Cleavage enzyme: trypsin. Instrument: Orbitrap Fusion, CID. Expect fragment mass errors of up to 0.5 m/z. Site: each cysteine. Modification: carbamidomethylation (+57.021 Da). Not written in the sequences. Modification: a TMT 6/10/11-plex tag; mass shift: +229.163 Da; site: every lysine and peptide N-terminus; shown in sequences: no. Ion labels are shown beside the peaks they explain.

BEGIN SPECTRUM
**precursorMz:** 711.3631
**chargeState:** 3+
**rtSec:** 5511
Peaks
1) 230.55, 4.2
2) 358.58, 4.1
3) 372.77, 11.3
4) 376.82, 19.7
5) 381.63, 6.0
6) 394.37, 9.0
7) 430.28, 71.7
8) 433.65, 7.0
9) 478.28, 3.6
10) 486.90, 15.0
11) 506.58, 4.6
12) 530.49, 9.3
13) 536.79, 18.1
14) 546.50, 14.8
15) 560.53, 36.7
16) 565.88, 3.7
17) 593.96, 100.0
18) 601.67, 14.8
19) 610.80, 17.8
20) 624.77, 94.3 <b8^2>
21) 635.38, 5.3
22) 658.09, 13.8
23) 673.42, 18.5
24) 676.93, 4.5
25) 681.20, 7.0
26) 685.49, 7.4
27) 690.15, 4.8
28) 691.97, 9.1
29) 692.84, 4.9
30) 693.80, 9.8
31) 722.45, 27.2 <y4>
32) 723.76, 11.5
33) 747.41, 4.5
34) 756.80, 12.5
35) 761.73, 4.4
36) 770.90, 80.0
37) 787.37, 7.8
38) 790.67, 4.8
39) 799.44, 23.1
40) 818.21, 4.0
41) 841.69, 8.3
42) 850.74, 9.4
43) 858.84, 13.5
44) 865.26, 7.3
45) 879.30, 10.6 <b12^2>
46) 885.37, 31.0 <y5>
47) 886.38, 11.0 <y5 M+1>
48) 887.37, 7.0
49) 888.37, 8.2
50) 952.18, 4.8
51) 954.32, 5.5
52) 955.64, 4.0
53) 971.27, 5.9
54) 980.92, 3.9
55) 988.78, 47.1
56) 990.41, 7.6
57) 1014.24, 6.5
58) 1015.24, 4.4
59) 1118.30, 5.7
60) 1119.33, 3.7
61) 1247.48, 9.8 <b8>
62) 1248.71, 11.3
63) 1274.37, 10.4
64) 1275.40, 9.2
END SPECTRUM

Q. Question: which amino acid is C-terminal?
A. K, lysine.

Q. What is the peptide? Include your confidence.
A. ERVEDLFEYEGCK, 98%

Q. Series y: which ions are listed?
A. y4 and y5.